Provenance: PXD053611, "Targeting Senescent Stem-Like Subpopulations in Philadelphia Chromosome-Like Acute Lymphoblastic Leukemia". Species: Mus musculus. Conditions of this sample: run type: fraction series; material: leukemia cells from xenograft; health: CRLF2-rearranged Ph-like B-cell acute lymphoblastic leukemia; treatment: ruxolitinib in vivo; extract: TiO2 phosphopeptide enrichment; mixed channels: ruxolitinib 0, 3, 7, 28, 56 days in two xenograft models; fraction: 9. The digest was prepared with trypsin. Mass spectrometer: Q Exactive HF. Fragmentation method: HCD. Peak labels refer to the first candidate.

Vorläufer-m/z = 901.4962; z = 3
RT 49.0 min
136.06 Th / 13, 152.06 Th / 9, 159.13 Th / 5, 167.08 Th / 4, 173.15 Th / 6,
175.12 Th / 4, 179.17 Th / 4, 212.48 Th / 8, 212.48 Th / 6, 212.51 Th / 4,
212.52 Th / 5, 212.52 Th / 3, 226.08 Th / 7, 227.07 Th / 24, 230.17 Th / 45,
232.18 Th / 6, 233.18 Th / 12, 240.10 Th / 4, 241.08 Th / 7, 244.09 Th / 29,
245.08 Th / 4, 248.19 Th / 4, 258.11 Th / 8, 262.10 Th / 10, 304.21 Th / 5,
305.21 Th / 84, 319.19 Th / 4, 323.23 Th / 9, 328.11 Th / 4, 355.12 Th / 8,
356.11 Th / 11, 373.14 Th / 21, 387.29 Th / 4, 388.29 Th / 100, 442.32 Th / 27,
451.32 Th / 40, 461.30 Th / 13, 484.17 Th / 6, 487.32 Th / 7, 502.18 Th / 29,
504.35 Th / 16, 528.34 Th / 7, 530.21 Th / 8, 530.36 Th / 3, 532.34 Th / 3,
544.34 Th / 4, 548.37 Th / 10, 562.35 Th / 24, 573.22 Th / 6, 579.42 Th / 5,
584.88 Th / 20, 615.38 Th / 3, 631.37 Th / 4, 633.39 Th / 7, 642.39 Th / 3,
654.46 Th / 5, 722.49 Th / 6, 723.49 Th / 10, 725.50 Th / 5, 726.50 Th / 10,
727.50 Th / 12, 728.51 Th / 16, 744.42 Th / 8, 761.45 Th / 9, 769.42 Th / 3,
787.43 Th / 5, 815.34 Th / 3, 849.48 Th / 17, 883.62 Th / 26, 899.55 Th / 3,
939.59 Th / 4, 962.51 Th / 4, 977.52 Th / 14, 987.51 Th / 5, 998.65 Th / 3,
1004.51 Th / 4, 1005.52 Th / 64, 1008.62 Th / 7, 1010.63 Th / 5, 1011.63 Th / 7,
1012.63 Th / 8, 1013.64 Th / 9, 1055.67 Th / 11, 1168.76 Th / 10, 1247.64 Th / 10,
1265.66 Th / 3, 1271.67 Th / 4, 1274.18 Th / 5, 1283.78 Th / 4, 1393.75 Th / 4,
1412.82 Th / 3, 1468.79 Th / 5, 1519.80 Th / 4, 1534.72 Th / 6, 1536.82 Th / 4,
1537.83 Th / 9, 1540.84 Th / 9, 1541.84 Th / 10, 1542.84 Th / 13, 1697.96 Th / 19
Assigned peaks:
* 451.32 = y1 +K(+304.21)
* 883.62 = y2 +K(+304.21)
* 442.32 = y2++
* 998.65 = y3 +D
* 1055.67 = y4 +G
* 528.34 = y4++
* 1168.76 = y5 +L
* 584.88 = y5++
* 1283.78 = y6 +D
* 642.39 = y6++
* 1412.82 = y7 +E
* 1697.96 = y10 +PST
* 849.48 = y10++
* 245.08 = b2 +(+42.01)-SD
* 373.14 = b3 +Q
* 502.18 = b4 +E
* 573.22 = b5 +A
* 1005.52 = b6 +K(+304.21)
* 1534.72 = b11
* 633.39 = y6-H2O++
* 227.07 = b2-H2O
* 355.12 = b3-H2O
* 356.11 = b3-NH3
* 484.17 = b4-H2O
* 987.51 = b6-H2O
* 977.52 = a6
* 530.21 = internal-PSTED
* 761.45 = internal-QEAK(+304.21)
* 305.21 = tag ion
Proposed peptide: (+42.01)-SDQEAK(+304.21)PSTEDLGDK(+304.21)K(+304.21)
Confidence in the match: 99%
PTMs: acetylation on the N-terminus, a TMTpro tag on K6, a TMTpro tag on K15 and a TMTpro tag on K16 | Elemental formula: C97[13C]21H195N23[15N]6O41 | Error: +2.8 ppm | Share of listed intensity explained: 44% | Neutral mass: 2701.467 Da | Residues whose order the peaks leave open: S1-D2, P7-T9